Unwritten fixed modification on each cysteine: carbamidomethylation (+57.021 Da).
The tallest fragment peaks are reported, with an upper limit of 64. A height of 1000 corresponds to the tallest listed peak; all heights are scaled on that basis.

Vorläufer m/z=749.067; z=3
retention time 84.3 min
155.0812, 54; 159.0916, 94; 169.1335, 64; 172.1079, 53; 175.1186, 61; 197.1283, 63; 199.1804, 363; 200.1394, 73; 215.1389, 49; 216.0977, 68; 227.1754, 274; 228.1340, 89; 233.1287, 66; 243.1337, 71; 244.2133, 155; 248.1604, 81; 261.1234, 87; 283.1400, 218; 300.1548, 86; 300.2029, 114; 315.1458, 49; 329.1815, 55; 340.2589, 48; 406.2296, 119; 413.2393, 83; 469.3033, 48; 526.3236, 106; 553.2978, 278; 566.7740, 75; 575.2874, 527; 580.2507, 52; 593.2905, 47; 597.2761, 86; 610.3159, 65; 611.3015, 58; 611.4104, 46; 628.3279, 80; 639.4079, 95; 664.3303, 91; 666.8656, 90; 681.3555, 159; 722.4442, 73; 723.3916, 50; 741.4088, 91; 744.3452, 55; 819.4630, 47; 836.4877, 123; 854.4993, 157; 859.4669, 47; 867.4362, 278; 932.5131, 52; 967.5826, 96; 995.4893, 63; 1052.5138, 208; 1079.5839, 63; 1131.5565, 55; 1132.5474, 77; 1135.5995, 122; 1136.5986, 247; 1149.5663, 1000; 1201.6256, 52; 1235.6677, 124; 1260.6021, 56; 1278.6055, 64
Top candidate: LILEGLTNIEPGQWQFGTTK (prob. 99%)
Monoisotopic mass: 2244.1790 Da | Share of listed intensity explained: 75% | From protein: Unconventional myosin IB (EHI_110810, C4LUC7) | Taxon: Entamoeba histolytica | Measured neutral mass: 2244.179 Da | Order taken from the database: T7-N8, G17-T18, T19-K20
Fragment ions: 1149.5663 y10+ | 575.2874 y10++ | 199.1804 a2+ | 867.4362 y7+ | 553.2978 y5+ | 227.1754 b2+ | 283.1400 internal PGQ | 1052.5138 y9+ | 681.3555 y6+ | 854.4993 b8+ | 836.4877 b8-H2O+ | 406.2296 y4+ | 526.3236 b5+ | 967.5826 b9+ | 639.4079 b6+ | 159.0916 imm. W | 664.3303 y6-NH3+ | 228.1340 internal NI | 597.2761 internal PGQWQ | 300.1548 internal LEG | 413.2393 internal ILEG | 248.1604 y2+ | 1132.5474 y10-NH3+ | 566.7740 y10-NH3++ | 722.4442 b7-H2O+ | 200.1394 internal NI-CO | 243.1337 internal LE | 216.0977 internal TN | 1278.6055 y11+ | 995.4893 y8+ | 197.1283 internal LT-H2O | 1260.6021 y11-H2O+ | 329.1815 internal LTN | 1131.5565 y10-H2O+ | 744.3452 internal PGQWQF | 155.0812 internal PG | 315.1458 internal QW | 215.1389 internal LT | 340.2589 b3+ | 469.3033 b4+ | 611.4104 a6+

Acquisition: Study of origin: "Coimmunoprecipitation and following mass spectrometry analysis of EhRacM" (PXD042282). Sample species: Entamoeba histolytica HM-1:IMSS. The sample was digested using trypsin. Source instrument: Orbitrap Fusion Lumos.